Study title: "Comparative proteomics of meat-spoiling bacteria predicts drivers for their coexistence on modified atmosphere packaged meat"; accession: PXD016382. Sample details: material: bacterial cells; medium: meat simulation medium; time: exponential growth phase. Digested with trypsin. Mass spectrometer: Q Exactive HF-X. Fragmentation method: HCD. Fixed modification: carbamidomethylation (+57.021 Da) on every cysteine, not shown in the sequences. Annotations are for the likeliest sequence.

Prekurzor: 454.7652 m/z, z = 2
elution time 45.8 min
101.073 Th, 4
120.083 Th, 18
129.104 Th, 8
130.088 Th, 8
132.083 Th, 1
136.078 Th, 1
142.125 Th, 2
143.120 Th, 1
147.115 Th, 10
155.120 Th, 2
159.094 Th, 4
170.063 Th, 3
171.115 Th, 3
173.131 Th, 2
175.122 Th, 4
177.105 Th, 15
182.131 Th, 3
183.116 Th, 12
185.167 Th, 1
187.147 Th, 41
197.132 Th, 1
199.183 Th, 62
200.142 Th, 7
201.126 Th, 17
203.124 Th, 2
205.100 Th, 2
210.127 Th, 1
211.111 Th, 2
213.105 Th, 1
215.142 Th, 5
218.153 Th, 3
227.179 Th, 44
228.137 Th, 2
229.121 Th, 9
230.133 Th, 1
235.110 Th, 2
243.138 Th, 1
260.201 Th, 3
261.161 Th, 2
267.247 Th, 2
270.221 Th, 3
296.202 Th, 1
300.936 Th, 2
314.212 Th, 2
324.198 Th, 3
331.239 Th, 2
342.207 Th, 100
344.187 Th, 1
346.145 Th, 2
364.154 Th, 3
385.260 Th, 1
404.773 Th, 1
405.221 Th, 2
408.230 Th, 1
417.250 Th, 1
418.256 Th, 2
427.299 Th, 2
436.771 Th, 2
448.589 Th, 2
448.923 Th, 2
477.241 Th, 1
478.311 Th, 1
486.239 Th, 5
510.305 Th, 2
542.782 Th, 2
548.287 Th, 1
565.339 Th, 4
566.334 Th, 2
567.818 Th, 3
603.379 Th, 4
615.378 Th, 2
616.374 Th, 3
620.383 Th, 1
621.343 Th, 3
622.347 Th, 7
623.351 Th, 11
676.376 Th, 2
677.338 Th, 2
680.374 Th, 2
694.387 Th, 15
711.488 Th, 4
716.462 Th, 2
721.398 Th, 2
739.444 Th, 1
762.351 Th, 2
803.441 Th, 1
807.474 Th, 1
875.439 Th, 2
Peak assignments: [(120.083, "Imm-F"), (129.104, "y1-H2O"), (130.088, "y1-NH3"), (147.115, "y1"), (187.147, "a2"), (197.132, "b2-H2O"), (200.142, "y2-H2O"), (201.126, "y2-NH3"), (215.142, "b2"), (218.153, "y2"), (314.212, "y3-NH3"), (331.239, "y3"), (344.187, "b3"), (346.145, "internal-ESF-H2O"), (364.154, "internal-ESF"), (477.241, "internal-IESF"), (478.311, "y4"), (565.339, "y5"), (676.376, "y6-H2O"), (694.387, "y6"), (807.474, "y7")]
Peptide: TIESFLAK
How sure: 0.99
Other candidates: n/a
Modified residues: none; Precursor mass error: +15.8 ppm; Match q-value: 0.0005; Species: Brochothrix thermosphacta; Measured neutral mass: 907.516 Da; Order not shown by the fragments: none